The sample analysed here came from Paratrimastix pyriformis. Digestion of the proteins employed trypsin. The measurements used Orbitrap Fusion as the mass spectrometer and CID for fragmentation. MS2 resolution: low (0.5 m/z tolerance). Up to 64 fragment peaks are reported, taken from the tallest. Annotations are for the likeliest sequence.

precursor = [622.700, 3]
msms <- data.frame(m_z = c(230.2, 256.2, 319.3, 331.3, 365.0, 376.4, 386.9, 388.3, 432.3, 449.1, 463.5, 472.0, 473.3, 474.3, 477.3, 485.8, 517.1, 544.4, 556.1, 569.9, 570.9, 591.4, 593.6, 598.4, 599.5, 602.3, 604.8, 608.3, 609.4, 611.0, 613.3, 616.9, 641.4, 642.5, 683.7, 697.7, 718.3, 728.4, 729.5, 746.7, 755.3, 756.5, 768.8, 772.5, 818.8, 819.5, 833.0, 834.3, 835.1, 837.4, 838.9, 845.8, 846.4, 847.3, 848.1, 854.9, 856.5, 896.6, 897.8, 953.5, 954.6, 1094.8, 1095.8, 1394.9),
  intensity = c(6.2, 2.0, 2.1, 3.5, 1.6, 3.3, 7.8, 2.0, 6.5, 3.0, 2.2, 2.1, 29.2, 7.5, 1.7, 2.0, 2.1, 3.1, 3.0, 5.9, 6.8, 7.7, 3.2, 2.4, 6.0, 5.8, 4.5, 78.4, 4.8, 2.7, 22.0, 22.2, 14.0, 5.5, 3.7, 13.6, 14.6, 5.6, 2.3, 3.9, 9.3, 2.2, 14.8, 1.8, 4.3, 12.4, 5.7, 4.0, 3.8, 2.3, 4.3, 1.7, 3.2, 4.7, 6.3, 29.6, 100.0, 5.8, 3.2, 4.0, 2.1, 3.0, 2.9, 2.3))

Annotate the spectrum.
331.3 is b1 | 376.4 is y1 | 386.9 is b5 2+ | 432.3 is b2 | 473.3 is y2 | 474.3 is y2 13C | 544.4 is y3 | 569.9 is b9 2+ | 598.4 is b4-H2O | 613.3 is b10 2+ | 641.4 is y4 | 642.5 is y4 13C | 697.7 is b12 2+ | 718.3 is y12 2+ | 728.4 is y5 | 729.5 is y5 13C | 755.3 is b5-NH3 | 756.5 is b5-NH3 13C | 768.8 is y13 2+ | 772.5 is b5 | 896.6 is y7 | 897.8 is y7 13C | 953.5 is b7-NH3 | 954.6 is b7-NH3 13C | 1094.8 is y9

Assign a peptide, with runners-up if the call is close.
1) [TMT6plex]-TTPSRPTPASPAPK[TMT6plex]	99%